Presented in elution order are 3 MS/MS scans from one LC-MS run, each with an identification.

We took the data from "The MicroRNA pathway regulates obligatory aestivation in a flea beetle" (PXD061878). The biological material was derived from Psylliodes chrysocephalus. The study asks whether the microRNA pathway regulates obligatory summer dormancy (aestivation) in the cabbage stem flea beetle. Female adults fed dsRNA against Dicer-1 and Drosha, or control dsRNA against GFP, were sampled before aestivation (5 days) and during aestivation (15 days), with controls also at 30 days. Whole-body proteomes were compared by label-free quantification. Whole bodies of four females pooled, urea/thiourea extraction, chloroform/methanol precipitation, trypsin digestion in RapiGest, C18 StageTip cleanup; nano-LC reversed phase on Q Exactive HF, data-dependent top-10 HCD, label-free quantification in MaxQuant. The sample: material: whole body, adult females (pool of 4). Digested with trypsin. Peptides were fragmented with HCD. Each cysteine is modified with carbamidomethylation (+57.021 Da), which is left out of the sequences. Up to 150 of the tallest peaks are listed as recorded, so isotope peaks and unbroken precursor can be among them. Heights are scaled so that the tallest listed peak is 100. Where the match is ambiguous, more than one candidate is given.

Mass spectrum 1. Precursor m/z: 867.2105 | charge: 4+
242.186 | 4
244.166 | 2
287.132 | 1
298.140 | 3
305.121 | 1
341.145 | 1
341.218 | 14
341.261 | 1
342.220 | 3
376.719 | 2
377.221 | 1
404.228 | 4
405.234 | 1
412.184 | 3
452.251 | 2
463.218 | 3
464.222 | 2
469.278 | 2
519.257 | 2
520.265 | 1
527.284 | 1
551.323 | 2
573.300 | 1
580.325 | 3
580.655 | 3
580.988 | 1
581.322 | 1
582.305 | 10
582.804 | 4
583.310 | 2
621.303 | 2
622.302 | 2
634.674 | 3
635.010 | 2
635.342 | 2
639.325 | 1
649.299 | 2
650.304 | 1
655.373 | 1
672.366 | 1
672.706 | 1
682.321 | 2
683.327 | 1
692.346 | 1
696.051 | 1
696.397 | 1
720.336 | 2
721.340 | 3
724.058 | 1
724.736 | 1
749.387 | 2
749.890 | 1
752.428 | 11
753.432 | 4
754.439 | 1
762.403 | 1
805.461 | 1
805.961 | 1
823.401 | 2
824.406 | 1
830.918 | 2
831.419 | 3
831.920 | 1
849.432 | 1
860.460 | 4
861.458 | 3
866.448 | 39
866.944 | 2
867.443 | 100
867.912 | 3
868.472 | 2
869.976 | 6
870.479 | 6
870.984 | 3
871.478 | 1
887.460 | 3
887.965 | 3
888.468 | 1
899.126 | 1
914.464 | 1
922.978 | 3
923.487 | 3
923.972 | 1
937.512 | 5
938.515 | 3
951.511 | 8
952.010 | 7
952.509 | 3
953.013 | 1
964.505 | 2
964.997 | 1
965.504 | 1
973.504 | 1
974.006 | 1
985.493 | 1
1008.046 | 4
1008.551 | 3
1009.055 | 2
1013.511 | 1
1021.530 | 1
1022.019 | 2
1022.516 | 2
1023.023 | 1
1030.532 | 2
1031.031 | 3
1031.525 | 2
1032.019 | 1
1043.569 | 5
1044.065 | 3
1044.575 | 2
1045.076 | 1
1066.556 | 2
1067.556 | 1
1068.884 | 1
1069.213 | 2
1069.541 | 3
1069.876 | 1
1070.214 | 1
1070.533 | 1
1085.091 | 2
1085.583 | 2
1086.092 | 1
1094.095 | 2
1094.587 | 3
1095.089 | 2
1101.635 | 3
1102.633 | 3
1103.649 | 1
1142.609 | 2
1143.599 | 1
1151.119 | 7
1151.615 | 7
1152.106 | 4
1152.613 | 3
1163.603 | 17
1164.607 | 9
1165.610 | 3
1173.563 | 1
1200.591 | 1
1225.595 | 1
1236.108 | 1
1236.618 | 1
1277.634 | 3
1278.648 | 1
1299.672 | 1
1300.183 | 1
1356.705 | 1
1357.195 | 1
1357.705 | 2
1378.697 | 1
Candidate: LKPAETKPHVPPVSQEYLATNPEANPSVQPPK via the M+2 peak
Estimated probability: 99%
Other contenders: none
Modifications: none; Bonds covered: 17 of 31; Source protein: Pyruvate carboxylase (PSYICH_LOCUS11609, A0A9P0CYZ9); Taxon: Psylliodes chrysocephalus
Explained peaks: 242.19: b2, 244.17: y2, 298.14: internal PAE, 341.15: internal NPE, 341.22: y3, 342.22: y3 M+1, 376.72: y7^2+, 377.22: y7^2+ M+1, 412.18: internal NPEA, 452.25: y4-17, 469.28: y4, 527.28: internal PAETK, 551.32: b10^2+, 573.30: y11-18^2+, 580.33: b16^3+, 580.66: b16^3+ M+1, 580.99: b16^3+ M+2, 581.32: b16^3+ M+3, 582.31: y11^2+, 582.80: y11^2+ M+1, 583.31: y11^2+ M+2, 634.67: b17^3+, 635.01: b17^3+ M+1, 635.34: b17^3+ M+2, 639.33: y12^2+, 655.37: y6, 672.37: b18^3+, 672.71: b18^3+ M+1, 696.05: b19^3+, 752.43: y7, 753.43: y7 M+1, 754.44: y7 M+2, 805.46: b15^2+, 805.96: b15^2+ M+1, 849.43: y8-17, 869.98: b16^2+, 870.48: b16^2+ M+1, 870.98: b16^2+ M+2, 871.48: b16^2+ M+3, 937.51: y9, 938.52: y9 M+1, 951.51: b17^2+, 952.01: b17^2+ M+1, 952.51: b17^2+ M+2, 953.01: b17^2+ M+3, 1008.05: b18^2+, 1008.55: b18^2+ M+1, 1009.06: b18^2+ M+2, 1043.57: b19^2+, 1044.07: b19^2+ M+1, 1044.58: b19^2+ M+2, 1045.08: b19^2+ M+3, 1066.56: y10, 1067.56: y10 M+1, 1085.09: b20-18^2+, 1094.10: b20^2+, 1094.59: b20^2+ M+1, 1095.09: b20^2+ M+2, 1101.64: b10, 1102.63: b10 M+1, 1142.61: b21-17^2+, 1151.12: b21^2+, 1151.62: b21^2+ M+1, 1163.60: y11, 1164.61: y11 M+1, 1165.61: y11 M+2, 1277.63: y12, 1278.65: y12 M+1, 1299.67: b24^2+, 1300.18: b24^2+ M+1, 1356.71: b25^2+, 1357.20: b25^2+ M+1, 1357.71: b25^2+ M+2, 1378.70: y13

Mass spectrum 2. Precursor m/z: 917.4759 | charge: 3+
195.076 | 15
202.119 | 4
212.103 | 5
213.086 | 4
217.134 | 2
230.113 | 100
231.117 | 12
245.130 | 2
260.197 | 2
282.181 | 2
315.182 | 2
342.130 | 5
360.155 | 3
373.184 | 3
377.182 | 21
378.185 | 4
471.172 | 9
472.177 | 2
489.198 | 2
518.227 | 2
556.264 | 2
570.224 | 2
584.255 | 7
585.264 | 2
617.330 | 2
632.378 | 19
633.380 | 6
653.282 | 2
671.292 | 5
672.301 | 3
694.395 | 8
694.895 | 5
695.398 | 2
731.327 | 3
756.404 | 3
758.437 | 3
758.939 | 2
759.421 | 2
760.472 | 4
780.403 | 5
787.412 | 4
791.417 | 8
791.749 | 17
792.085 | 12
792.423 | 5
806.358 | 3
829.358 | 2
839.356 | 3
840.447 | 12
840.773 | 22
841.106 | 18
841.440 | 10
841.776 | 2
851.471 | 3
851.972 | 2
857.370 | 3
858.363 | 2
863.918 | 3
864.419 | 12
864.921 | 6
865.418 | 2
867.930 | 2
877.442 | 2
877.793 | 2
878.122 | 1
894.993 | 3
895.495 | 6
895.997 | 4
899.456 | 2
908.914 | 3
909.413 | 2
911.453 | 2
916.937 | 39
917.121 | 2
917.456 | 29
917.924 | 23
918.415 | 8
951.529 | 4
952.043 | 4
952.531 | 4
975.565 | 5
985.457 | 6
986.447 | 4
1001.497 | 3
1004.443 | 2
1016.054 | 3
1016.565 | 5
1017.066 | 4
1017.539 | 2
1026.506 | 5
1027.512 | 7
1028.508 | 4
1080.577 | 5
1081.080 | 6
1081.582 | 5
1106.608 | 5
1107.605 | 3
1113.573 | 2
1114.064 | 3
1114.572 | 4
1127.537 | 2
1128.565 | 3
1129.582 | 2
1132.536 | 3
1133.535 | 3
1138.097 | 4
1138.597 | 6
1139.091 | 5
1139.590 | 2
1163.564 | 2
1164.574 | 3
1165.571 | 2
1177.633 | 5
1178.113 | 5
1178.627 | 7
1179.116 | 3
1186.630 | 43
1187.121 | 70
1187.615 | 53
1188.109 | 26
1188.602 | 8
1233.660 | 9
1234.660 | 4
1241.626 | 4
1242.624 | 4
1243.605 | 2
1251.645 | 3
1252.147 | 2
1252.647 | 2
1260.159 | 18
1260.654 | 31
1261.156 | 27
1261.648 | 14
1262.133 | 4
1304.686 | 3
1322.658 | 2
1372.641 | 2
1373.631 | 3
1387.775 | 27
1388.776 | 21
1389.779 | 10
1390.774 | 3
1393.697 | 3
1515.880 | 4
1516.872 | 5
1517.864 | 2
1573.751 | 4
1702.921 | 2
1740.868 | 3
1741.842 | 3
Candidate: TQFPDEELSWKPLAMSQKPFQIK via the M+2 peak
Estimated probability: 99%
Other contenders: none
Modifications: none; Bonds covered: 16 of 22; Source protein: Vitellogenin (PSYICH_LOCUS4159, A0A9P0GA57); Taxon: Psylliodes chrysocephalus
Explained peaks: 202.12: a2, 212.10: b2-18, 213.09: b2-17, 217.13: internal FP-28, 230.11: b2, 231.12: b2 M+1, 245.13: internal FP, 260.20: y2, 282.18: internal PLA, 315.18: internal WK, 342.13: internal PDE, 360.16: b3-17, 373.18: internal QFP, 377.18: b3, 378.19: b3 M+1, 471.17: internal PDEE, 472.18: internal PDEE M+1, 489.20: internal FPDE, 584.26: internal PDEEL, 632.38: y5, 633.38: y5 M+1, 671.29: internal PDEELS, 672.30: internal PDEELS M+1, 694.40: y12^2+, 694.90: y12^2+ M+1, 695.40: y12^2+ M+2, 758.44: y13^2+, 758.94: y13^2+ M+1, 760.47: y6, 791.42: y20^3+, 791.75: y20^3+ M+1, 792.09: y20^3+ M+2, 792.42: y20^3+ M+3, 851.47: y14^2+, 851.97: y14^2+ M+1, 894.99: y15^2+, 895.50: y15^2+ M+1, 896.00: y15^2+ M+2, 951.53: y16^2+, 975.57: y8, 986.45: b17-17^2+, 1016.05: y17^2+, 1080.58: y18^2+, 1081.08: y18^2+ M+1, 1081.58: y18^2+ M+2, 1106.61: y9, 1107.61: y9 M+1, 1129.58: y19-17^2+, 1138.10: y19^2+, 1138.60: y19^2+ M+1, 1139.09: y19^2+ M+2, 1139.59: y19^2+ M+3, 1177.63: y10, 1178.11: y20-17^2+, 1178.63: y10 M+1, 1186.63: y20^2+, 1187.12: y20^2+ M+1, 1187.62: y20^2+ M+2, 1188.11: y20^2+ M+3, 1251.65: y21-17^2+, 1252.15: y21-17^2+ M+1, 1252.65: y21-17^2+ M+2, 1260.16: y21^2+, 1260.65: y21^2+ M+1, 1261.16: y21^2+ M+2, 1261.65: y21^2+ M+3, 1387.78: y12, 1388.78: y12 M+1, 1389.78: y12 M+2, 1390.77: y12 M+3, 1515.88: y13, 1516.87: y13 M+1, 1517.86: y13 M+2

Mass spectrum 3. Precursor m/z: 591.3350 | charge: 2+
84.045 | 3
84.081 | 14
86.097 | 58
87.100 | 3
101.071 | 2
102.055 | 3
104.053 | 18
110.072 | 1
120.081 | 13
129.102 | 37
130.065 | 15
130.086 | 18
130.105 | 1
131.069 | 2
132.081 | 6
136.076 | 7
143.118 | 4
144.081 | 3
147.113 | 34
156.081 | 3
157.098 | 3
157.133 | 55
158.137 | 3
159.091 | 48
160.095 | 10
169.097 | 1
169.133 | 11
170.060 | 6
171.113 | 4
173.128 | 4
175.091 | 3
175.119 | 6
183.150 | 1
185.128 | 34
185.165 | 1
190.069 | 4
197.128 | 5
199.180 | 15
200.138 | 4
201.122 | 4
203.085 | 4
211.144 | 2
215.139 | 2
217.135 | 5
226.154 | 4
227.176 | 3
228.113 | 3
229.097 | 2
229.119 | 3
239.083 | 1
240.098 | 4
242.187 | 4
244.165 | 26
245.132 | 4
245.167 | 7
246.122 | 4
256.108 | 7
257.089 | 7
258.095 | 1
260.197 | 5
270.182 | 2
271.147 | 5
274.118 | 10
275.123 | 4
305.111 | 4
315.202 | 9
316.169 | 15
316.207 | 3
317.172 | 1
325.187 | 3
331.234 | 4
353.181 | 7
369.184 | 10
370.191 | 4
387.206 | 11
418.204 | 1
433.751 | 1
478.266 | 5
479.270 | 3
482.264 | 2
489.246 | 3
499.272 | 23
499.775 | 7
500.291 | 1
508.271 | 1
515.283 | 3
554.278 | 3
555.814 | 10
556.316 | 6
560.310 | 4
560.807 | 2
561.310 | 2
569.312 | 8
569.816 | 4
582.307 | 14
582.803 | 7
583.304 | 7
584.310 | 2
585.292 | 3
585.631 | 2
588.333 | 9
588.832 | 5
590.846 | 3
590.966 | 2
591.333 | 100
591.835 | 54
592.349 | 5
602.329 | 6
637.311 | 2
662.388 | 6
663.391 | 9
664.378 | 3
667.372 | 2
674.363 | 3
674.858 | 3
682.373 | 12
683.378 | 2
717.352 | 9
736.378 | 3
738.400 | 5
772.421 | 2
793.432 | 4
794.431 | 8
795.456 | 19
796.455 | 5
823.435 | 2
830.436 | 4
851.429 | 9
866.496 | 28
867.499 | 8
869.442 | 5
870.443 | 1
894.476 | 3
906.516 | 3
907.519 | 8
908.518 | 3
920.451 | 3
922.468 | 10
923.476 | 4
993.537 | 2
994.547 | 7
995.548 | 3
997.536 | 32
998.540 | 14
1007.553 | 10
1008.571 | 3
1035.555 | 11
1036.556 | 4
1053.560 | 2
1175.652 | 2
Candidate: ALMALVTEALK plus a sodium ion in place of a proton (+21.982 Da), site not determined
Estimated probability: 90%
Other contenders: none
Source protein: Uncharacterized protein (PSYICH_LOCUS665, A0A9P0CKB1); Taxon: Psylliodes chrysocephalus
Explained peaks: 84.08: imm K-17, 86.10: imm L/I, 87.10: imm L/I M+1, 104.05: imm M, 129.10: y1-18, 130.09: y1-17, 130.11: y1-18 M+1, 147.11: y1, 157.13: a2, 158.14: a2 M+1, 173.13: internal VT-28, 175.09: internal MA-28, 185.13: b2, 201.12: internal VT, 203.09: internal MA, 217.14: internal LM-28, 242.19: y2-18, 245.13: internal LM, 260.20: y2, 316.17: b3, 317.17: b3 M+1, 331.23: y3, 387.21: b4, 433.75: y8^2+, 499.27: y9^2+, 499.78: y9^2+ M+1, 500.29: b5, 555.81: y10^2+, 556.32: y10^2+ M+1, 591.33: parent^2+, 591.84: parent^2+ M+1, 682.37: y6, 683.38: y6 M+1, 795.46: y7, 796.46: y7 M+1, 823.44: a8, 851.43: b8, 866.50: y8, 867.50: y8 M+1, 894.48: a9, 922.47: b9, 923.48: b9 M+1, 997.54: y9, 998.54: y9 M+1, 1007.55: a10, 1035.56: b10, 1036.56: b10 M+1